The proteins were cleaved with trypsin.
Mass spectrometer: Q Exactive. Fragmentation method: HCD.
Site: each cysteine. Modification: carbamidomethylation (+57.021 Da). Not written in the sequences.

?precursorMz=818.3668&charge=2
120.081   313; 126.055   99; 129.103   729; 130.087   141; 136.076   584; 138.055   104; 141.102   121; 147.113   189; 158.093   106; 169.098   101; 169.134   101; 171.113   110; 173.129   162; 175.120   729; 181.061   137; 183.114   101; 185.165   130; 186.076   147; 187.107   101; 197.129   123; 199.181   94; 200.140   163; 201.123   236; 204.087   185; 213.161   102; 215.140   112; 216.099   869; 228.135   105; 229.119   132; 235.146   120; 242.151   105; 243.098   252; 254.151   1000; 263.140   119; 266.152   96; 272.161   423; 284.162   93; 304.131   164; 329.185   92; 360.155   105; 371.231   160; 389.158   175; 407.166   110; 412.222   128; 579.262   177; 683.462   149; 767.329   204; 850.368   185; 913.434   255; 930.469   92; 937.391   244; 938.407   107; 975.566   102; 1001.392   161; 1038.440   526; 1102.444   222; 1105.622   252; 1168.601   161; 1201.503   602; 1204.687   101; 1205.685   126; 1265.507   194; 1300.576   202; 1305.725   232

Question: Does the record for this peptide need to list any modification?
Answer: Affirmative: oxidation on M8.

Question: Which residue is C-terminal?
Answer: Arginine, symbol R.

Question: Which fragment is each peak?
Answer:
- 175.120: y(1) +R
- 579.262: y(5)
- 767.329: y(7) +GM
- 1001.392: y(9) +SM(ox)
- 1102.444: y(10) +T
- 1265.507: y(11) +Y
- 272.161: b(3) +ASI
- 371.231: b(4) +V
- 158.093: y(1)-NH3
- 937.391: y(9)-CH4SO
- 1038.440: y(10)-CH4SO
- 1201.503: y(11)-CH4SO
- 1300.576: y(12)-CH4SO
- 254.151: b(3)-H2O
- 136.076: imm Y

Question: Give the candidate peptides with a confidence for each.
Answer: ASIVYTSM(ox)GMSMADR
Posterior probability: 0.98

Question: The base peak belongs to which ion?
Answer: That's b(3)-H2O at m/z 254.151, in other words the first 3 residues (ASI), charge 1+ after loss of water.